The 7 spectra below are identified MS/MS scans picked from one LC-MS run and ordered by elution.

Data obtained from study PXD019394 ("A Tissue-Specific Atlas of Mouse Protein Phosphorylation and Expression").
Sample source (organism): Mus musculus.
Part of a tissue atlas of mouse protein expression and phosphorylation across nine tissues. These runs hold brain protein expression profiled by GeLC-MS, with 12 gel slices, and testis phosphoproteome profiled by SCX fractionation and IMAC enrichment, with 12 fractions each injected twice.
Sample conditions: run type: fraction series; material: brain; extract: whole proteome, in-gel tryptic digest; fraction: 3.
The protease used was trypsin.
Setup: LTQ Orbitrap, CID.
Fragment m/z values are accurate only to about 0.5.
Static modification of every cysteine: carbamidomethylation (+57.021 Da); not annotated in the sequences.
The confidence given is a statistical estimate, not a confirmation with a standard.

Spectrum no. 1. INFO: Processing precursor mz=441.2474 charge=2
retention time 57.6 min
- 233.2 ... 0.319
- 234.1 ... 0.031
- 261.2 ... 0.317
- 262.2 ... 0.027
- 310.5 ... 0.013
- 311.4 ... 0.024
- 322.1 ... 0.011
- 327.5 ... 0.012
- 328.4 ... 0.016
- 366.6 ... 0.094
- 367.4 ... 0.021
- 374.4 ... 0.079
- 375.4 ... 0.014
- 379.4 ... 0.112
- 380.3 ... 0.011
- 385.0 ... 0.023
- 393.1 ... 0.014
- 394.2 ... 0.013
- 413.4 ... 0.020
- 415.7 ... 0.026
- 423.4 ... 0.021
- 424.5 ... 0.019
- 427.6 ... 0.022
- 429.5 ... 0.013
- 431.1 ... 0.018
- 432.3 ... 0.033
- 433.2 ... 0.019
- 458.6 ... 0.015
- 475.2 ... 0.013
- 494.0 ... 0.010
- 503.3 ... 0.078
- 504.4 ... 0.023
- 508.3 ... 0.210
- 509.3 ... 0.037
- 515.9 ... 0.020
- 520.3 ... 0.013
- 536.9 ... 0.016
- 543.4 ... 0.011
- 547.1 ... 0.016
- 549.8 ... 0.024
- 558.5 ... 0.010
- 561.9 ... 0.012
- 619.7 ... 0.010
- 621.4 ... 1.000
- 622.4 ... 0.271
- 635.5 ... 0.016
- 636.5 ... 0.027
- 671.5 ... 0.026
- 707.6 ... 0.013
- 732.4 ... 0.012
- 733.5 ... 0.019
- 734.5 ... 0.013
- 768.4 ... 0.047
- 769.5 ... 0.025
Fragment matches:
233.2,a2
261.2,b2
311.4,y5++
374.4,b3
375.4,b3 M+1
379.4,y3
380.3,y3 M+1
432.3,precursor-H2O++
503.3,b4
504.4,b4 M+1
508.3,y4
509.3,y4 M+1
621.4,y5
622.4,y5 M+1
768.4,y6
769.5,y6 M+1
Likeliest peptide: LFLEGFR, 0.90

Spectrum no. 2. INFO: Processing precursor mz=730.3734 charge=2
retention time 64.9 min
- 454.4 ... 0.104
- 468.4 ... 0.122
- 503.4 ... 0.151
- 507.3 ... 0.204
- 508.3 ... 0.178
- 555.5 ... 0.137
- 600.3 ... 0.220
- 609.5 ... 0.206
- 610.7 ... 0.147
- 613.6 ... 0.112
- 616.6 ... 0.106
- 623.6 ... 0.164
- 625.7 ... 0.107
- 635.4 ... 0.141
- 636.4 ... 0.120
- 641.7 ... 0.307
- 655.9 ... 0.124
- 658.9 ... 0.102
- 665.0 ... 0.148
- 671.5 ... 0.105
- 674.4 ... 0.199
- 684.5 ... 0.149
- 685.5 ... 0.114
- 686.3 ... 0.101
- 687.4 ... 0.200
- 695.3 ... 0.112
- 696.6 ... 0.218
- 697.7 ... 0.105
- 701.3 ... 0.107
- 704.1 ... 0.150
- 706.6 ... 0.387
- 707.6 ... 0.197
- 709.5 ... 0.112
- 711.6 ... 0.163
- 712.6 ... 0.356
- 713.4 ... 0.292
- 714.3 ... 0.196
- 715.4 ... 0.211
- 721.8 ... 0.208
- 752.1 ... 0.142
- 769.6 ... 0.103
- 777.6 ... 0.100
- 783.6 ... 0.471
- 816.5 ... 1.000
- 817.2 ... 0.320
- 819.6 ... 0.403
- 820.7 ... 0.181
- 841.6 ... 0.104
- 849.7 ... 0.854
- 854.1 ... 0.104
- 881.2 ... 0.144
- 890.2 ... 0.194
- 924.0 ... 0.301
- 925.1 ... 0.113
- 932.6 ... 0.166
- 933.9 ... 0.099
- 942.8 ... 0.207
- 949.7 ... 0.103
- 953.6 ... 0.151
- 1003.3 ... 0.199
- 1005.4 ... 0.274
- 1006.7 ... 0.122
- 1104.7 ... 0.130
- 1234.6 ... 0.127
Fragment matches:
507.3,y4
613.6,a5
623.6,b5-H2O
635.4,y5
641.7,b5
706.6,y6
707.6,y6 M+1
721.8,precursor-H2O++
819.6,y7
820.7,y7 M+1
932.6,y8
953.6,b8
Likeliest peptide: LIDWLIAQGDCR, 0.90

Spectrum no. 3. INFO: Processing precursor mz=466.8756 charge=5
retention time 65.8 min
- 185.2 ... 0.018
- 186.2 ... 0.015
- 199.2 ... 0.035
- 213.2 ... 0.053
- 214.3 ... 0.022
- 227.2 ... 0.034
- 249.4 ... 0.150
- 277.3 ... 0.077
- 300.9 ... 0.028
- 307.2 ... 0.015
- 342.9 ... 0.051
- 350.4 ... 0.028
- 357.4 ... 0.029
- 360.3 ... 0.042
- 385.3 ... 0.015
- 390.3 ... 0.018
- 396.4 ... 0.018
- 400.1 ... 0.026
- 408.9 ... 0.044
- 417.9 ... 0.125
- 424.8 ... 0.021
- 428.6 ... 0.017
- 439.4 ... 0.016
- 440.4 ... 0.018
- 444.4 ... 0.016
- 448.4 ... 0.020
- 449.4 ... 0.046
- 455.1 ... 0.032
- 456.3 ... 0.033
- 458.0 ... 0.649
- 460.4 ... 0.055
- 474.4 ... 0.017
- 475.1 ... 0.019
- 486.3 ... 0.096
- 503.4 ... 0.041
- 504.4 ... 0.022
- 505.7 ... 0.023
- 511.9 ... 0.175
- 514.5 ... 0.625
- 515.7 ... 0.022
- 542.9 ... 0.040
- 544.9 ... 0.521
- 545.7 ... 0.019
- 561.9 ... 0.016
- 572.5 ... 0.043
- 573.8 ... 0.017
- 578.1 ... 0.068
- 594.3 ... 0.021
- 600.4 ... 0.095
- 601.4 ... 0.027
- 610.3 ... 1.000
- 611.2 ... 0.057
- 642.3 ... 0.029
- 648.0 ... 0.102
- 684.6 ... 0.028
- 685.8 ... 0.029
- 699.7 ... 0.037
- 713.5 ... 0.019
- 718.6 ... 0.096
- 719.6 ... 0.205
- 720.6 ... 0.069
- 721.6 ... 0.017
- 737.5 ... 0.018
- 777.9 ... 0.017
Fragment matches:
249.4,a2
277.3,b2
486.3,b4-NH3
503.4,b4
511.9,y12+++
544.9,y13+++
600.4,b5
601.4,b5 M+1
610.3,y15+++
648.0,y16+++
699.7,b6
718.6,b12++
Likeliest peptide: YILLPVVLHHLHIHLQEQK, 0.85; or another sequence or form, 0.15

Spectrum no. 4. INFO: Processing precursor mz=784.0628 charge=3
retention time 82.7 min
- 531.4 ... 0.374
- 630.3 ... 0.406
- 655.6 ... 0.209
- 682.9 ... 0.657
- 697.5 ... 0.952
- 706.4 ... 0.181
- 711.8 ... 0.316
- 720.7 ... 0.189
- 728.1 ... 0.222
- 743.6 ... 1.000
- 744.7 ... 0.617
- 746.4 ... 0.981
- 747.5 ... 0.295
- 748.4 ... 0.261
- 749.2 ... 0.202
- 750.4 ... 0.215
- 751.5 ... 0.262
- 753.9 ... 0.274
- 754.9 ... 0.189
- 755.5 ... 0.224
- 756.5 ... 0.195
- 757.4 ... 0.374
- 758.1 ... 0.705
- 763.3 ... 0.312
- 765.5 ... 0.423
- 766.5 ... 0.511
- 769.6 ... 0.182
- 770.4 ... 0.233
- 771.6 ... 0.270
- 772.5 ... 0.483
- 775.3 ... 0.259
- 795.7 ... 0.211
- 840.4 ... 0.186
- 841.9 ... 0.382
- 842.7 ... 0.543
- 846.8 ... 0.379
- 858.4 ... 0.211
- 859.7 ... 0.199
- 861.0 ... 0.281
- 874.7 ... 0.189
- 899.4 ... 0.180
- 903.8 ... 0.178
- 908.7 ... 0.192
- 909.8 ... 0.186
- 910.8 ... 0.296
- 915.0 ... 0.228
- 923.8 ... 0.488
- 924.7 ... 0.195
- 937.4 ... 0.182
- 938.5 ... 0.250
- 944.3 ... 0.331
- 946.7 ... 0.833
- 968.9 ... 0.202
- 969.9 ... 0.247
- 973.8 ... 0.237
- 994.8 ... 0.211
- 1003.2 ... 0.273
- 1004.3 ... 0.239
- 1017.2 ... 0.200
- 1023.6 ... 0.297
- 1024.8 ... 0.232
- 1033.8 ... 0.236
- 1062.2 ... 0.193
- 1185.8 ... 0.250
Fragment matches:
531.4,y4
630.3,y5
711.8,b12++
743.6,y6
744.7,y6 M+1
766.5,y13++
840.4,y14++
842.7,y7
861.0,b15++
910.8,b16++
Likeliest peptide: AQESQQM(+15.99)IDFLNSVIVDLQR, 0.90

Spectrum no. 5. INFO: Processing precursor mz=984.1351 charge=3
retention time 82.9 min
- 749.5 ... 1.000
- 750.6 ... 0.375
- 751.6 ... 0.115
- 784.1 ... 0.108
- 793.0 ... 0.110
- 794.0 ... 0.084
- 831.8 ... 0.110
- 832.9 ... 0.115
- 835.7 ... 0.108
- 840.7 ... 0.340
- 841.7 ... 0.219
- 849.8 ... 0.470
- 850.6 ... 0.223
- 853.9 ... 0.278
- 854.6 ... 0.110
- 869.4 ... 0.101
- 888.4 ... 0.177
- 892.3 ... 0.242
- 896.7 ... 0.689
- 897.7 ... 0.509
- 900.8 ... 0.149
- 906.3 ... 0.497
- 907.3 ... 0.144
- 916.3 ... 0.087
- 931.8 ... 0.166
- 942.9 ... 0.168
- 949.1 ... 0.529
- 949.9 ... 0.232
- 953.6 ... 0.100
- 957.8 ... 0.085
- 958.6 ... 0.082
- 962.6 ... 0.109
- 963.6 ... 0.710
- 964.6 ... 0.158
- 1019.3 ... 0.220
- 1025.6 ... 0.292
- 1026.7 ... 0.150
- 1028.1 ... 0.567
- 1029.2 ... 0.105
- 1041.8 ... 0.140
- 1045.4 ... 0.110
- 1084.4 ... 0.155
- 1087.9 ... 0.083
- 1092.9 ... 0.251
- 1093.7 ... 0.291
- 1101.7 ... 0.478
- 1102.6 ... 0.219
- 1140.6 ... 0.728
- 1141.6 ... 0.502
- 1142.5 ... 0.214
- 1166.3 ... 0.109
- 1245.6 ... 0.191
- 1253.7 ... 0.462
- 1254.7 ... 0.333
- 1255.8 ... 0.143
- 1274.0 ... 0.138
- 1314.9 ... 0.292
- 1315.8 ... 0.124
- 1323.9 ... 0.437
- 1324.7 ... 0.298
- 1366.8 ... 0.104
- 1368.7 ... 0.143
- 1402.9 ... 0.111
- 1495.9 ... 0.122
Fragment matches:
749.5,y7
750.6,y7 M+1
784.1,b14-H2O++
793.0,b14++
849.8,b15++
869.4,b7
896.7,y8
897.7,y8 M+1
906.3,b16++
963.6,b17++
1025.6,y9
1026.7,y9 M+1
1028.1,b18++
1041.8,y19++
1101.7,b19++
1140.6,y10
1141.6,y10 M+1
1245.6,b11
1253.7,y11
1254.7,y11 M+1
1274.0,y23++ or b22++
1314.9,b23-H2O++
1323.9,b23++
1366.8,y12
1402.9,b25++
1495.9,y13
Likeliest peptide: M(+15.99)KESETFSDSSPIEIIDEFPTFVSAK, 0.90

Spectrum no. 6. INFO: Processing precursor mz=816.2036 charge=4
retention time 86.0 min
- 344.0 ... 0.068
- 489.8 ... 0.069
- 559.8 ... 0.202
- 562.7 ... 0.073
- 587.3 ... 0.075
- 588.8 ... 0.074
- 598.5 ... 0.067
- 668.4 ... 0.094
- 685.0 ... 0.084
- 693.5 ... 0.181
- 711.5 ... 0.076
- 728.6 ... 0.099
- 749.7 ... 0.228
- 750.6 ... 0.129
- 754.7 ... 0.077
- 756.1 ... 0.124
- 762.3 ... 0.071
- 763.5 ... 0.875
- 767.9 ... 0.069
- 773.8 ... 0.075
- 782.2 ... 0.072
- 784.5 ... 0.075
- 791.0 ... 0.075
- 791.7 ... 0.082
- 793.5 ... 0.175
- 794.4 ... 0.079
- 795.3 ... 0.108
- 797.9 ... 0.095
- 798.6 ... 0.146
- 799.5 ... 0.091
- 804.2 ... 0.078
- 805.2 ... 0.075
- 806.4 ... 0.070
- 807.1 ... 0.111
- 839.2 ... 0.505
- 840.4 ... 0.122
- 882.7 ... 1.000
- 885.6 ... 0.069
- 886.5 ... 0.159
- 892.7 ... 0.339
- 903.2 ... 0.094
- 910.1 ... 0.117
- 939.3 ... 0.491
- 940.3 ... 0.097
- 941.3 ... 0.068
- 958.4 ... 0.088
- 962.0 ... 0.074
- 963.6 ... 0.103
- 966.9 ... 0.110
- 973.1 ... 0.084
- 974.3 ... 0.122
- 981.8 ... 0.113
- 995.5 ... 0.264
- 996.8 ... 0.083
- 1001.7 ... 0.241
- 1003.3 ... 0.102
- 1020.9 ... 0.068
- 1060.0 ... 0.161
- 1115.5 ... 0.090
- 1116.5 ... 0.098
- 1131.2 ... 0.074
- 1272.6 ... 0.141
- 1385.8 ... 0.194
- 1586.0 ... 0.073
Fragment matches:
559.8,y16+++
587.3,b4
588.8,y17+++
598.5,y11++
693.5,b11++
711.5,y13++
793.5,b13++
798.6,b6
799.5,b6 M+1
839.2,y16++
882.7,y17++
892.7,b15++ or y25+++
939.3,y18++
995.5,y19++ or y27-H2O+++
996.8,b8
1060.0,y20++
1115.5,a9
1272.6,b10
1385.8,b11
1586.0,b13
Likeliest peptide: FIYYPNPTFELLSPTGILDQKPGSPIILK, 0.90

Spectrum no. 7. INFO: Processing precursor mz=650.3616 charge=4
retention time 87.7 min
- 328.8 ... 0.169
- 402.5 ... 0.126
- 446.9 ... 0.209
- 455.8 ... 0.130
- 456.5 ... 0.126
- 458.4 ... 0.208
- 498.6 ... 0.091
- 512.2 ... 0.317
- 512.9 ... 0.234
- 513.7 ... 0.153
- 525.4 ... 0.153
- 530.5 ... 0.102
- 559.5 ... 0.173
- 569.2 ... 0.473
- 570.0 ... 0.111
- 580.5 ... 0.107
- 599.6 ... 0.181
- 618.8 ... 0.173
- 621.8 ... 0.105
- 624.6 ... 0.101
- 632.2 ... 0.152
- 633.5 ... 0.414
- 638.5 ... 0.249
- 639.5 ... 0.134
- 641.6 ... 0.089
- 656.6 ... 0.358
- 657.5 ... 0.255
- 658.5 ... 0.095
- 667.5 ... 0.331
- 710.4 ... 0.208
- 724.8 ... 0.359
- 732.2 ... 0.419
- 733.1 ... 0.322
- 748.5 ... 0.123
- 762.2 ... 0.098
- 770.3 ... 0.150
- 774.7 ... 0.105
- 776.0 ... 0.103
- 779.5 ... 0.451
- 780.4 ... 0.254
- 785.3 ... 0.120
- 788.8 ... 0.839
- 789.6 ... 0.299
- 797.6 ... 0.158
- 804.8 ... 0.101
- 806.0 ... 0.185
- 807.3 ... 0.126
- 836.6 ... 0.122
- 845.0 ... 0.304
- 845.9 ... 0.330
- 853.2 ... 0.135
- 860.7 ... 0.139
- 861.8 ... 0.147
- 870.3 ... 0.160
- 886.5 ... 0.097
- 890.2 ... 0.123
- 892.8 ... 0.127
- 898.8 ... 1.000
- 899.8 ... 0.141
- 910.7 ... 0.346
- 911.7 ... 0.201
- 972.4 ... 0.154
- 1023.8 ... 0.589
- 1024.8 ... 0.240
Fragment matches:
328.8,y6++
402.5,y7++
458.4,y4
525.4,b5
559.5,y5
633.5,b12++
638.5,y6-H2O
656.6,y6
667.5,y12++
732.2,y13++
770.3,b14++
788.8,y14++
797.6,b8
845.0,y15++
860.7,y8
870.3,b16++
898.8,b17++
910.7,b9
911.7,b9 M+1
972.4,b18++
1023.8,b10
1024.8,b10 M+1
Likeliest peptide: LVALQGQSLILECIAEGFPTPTIK, 0.99